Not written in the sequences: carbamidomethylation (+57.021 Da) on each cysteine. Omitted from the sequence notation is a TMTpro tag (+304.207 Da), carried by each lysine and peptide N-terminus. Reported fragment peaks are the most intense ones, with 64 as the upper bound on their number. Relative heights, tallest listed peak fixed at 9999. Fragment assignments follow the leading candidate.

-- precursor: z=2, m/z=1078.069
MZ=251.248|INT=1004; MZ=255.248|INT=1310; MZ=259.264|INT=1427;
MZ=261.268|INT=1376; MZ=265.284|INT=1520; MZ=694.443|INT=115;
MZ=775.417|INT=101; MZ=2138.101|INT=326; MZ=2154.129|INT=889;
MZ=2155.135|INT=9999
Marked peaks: y4 at 694.44; b4 at 775.42; parent at 2155.14
Top candidate: QNLDYYQTMSGVK (prob. 0.60); none of these (prob. 0.40)

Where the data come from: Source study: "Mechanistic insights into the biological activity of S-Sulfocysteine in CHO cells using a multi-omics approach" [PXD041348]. The sample is from Cricetulus griseus. Digestion was done with trypsin. MS used: timsTOF Pro.